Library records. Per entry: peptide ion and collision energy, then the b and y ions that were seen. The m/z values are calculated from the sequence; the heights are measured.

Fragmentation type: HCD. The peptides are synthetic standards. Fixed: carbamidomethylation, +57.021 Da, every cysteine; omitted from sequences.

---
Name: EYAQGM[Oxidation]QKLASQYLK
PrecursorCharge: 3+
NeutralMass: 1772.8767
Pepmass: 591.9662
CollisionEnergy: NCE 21
ions:
  147.113: 20  # y1
  293.113: 60  # b2
  355.198: 10  # y6^2
  475.787: 30  # y8^2
  539.816: 30  # y9^2
  613.334: 50  # y10^2
  638.351: 120  # y5
  641.845: 999  # y11^2
  705.874: 310  # y12^2
  709.388: 180  # y6
  741.393: 500  # y13^2
  822.472: 60  # y7
  822.924: 20  # y14^2

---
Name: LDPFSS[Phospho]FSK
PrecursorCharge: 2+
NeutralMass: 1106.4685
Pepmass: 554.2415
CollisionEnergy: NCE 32
ions:
  147.113: 130  # y1
  229.118: 320  # b2
  234.145: 50  # y2
  381.213: 60  # y3
  440.186: 999  # y7^2
  497.700: 30  # y8^2
  635.244: 90  # y5
  782.312: 190  # y6
  879.365: 380  # y7
  994.392: 30  # y8

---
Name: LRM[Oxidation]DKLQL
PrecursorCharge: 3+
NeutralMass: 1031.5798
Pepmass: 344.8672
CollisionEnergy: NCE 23
ions:
  132.102: 935  # y1
  209.118: 85  # b3^2
  266.631: 106  # b4^2
  270.192: 298  # b2
  330.679: 425  # b5^2
  387.221: 999  # b6^2
  451.250: 723  # b7^2
  460.255: 276  # y7^2
  532.255: 723  # b4
  660.350: 446  # b5

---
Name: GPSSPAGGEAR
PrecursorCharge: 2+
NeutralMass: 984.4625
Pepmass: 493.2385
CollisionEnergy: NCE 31
ions:
  155.081: 170  # b2
  175.119: 20  # y1
  242.114: 110  # b3
  246.156: 80  # y2
  329.169: 220  # y7^2
  372.685: 70  # y8^2
  432.220: 30  # y4
  464.728: 60  # y10^2
  489.242: 120  # y5
  560.279: 160  # y6
  657.331: 999  # y7
  744.363: 180  # y8
  831.396: 260  # y9

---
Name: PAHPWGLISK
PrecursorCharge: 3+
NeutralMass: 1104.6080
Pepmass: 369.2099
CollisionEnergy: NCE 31
ions:
  147.113: 549  # y1
  153.582: 90  # b3^2
  169.097: 210  # b2
  234.145: 999  # y2
  295.148: 100  # b5^2
  306.156: 679  # b3
  323.658: 170  # b6^2
  347.229: 370  # y3
  380.200: 30  # b7^2
  400.737: 270  # y7^2
  403.209: 50  # b4
  460.313: 90  # y4
  517.334: 679  # y5
  589.288: 50  # b5
  646.310: 330  # b6
  703.414: 480  # y6
  759.394: 400  # b7
  800.466: 260  # y7

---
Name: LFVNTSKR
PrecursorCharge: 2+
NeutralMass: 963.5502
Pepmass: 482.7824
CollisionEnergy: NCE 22
ions:
  175.119: 60  # y1
  261.160: 669  # b2
  303.172: 20  # y5^2
  303.214: 20  # y2
  352.706: 569  # y6^2
  360.228: 100  # b3
  390.246: 70  # y3
  426.240: 509  # y7^2
  474.271: 330  # b4
  491.294: 140  # y4
  575.319: 20  # b5
  605.337: 549  # y5
  704.405: 999  # y6
  790.446: 20  # b7
  851.473: 110  # y7

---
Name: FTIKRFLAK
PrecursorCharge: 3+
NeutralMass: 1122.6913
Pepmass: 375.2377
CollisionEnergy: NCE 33
ions:
  147.113: 889  # y1
  218.150: 430  # y2
  249.123: 150  # b2
  317.705: 50  # y5^2
  323.705: 30  # b5^2
  331.234: 50  # y3
  381.753: 350  # y6^2
  438.295: 679  # y7^2
  478.302: 90  # y4
  488.819: 709  # y8^2
  634.404: 649  # y5
  646.404: 140  # b5
  762.498: 999  # y6
  875.583: 60  # y7

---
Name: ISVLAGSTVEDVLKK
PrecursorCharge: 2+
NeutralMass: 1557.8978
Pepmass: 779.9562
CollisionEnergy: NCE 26
ions:
  147.113: 110  # y1
  201.123: 140  # b2
  275.208: 100  # y2
  300.192: 390  # b3
  388.292: 100  # y3
  413.276: 160  # b4
  484.313: 110  # b5
  487.360: 60  # y4
  538.303: 40  # y10^2
  541.334: 30  # b6
  573.822: 110  # y11^2
  602.387: 50  # y5
  630.364: 390  # y12^2
  679.898: 390  # y13^2
  723.414: 250  # y14^2
  731.430: 110  # y6
  830.498: 100  # y7
  931.546: 140  # y8
  1018.578: 210  # y9
  1072.552: 20  # b11
  1075.599: 999  # y10
  1146.636: 829  # y11
  1171.620: 30  # b12
  1259.721: 250  # y12
  1358.789: 30  # y13
  1445.821: 20  # y14

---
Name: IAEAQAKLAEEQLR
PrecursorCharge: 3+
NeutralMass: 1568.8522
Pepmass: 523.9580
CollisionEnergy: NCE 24
ions:
  175.119: 10  # y1
  185.128: 260  # b2
  314.171: 50  # b3
  385.208: 20  # b4
  416.262: 20  # y3
  493.785: 20  # y8^2
  529.304: 60  # y9^2
  545.304: 40  # y4
  593.333: 80  # y10^2
  628.852: 270  # y11^2
  674.347: 50  # y5
  693.373: 999  # y12^2
  712.399: 30  # b7
  728.891: 889  # y13^2
  745.384: 60  # y6
  858.468: 40  # y7

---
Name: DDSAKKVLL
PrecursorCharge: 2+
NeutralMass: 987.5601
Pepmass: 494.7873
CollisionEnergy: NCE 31
ions:
  132.102: 529  # y1
  231.061: 839  # b2
  245.186: 629  # y2
  300.726: 50  # y5^2
  318.093: 290  # b3
  336.244: 80  # y6^2
  372.698: 120  # b7^2
  379.760: 999  # y7^2
  389.130: 90  # b4
  429.240: 519  # b8^2
  437.274: 619  # y8^2
  472.349: 170  # y4
  517.225: 80  # b5
  600.444: 410  # y5
  645.320: 360  # b6
  671.481: 240  # y6
  744.389: 829  # b7
  758.513: 220  # y7
  857.473: 280  # b8

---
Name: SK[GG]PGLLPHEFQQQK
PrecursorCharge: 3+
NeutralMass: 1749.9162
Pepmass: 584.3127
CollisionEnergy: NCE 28
ions:
  147.113: 10  # y1
  330.177: 140  # b2
  472.733: 10  # y7^2
  521.259: 60  # y8^2
  577.801: 30  # y9^2
  662.854: 30  # y11^2
  678.357: 20  # y5
  711.380: 999  # y12^2
  807.400: 30  # y6
  944.458: 20  # y7
  1041.511: 200  # y8
  1154.595: 10  # y9

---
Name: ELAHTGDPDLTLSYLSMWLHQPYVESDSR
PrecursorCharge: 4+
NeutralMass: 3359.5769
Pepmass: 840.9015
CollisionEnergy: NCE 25
ions:
  243.134: 20  # b2
  262.151: 140  # y2
  451.230: 10  # b4
  464.210: 40  # y4
  468.707: 40  # b9^2
  476.722: 30  # y8^2
  525.249: 120  # b10^2
  575.772: 270  # b11^2
  593.253: 90  # y5
  609.281: 110  # y10^2
  632.314: 70  # b12^2
  665.823: 80  # y11^2
  670.984: 20  # y16^3
  675.830: 140  # b13^2
  692.321: 90  # y6
  724.326: 100  # b7
  737.690: 20  # y18^3
  757.362: 40  # b14^2
  758.863: 170  # y12^2
  813.904: 70  # b15^2
  824.383: 220  # y13^2
  855.384: 20  # y7
  857.420: 50  # b16^2
  867.899: 659  # y14^2
  879.760: 20  # y22^3
  924.441: 559  # y15^2
  936.406: 170  # b9
  952.437: 200  # y8
  1005.973: 390  # y16^2
  1015.980: 10  # b18^2
  1016.478: 20  # y26^3
  1049.490: 999  # b10
  1080.496: 60  # y9
  1106.031: 190  # y18^2
  1150.537: 120  # b11
  1156.554: 110  # y19^2
  1205.081: 30  # b21^2
  1217.555: 40  # y10
  1263.622: 20  # b12
  1330.639: 10  # y11
  1335.139: 10  # b23^2
  1350.654: 20  # b13
  1513.717: 10  # b14

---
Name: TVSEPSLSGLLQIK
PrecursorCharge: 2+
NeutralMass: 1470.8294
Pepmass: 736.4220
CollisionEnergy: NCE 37
ions:
  147.113: 110  # y1
  201.123: 999  # b2
  260.197: 160  # y2
  288.155: 290  # b3
  388.255: 210  # y3
  417.198: 40  # b4
  501.340: 330  # y4
  514.251: 20  # b5
  528.327: 200  # y10^2
  601.283: 10  # b6
  614.424: 60  # y5
  671.445: 260  # y6
  758.477: 420  # y7
  871.561: 190  # y8
  958.593: 240  # y9
  1055.646: 689  # y10
  1184.688: 20  # y11
  1271.721: 170  # y12

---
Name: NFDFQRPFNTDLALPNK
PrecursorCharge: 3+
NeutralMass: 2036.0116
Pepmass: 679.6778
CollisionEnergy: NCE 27
ions:
  147.113: 30  # y1
  261.156: 40  # y2
  262.119: 330  # b2
  358.208: 639  # y3
  377.146: 140  # b3
  404.690: 10  # b6^2
  471.293: 100  # y4
  524.214: 20  # b4
  542.330: 120  # y5
  583.773: 10  # b9^2
  615.330: 40  # y11^2
  634.296: 10  # b10^2
  655.414: 120  # y6
  691.810: 20  # b11^2
  693.380: 150  # y12^2
  757.410: 170  # y13^2
  770.441: 70  # y7
  783.870: 10  # b13^2
  808.374: 30  # b6
  830.944: 390  # y14^2
  871.488: 50  # y8
  888.457: 999  # y15^2
  905.426: 10  # b7
  961.992: 60  # y16^2
  985.531: 20  # y9
  1229.652: 30  # y11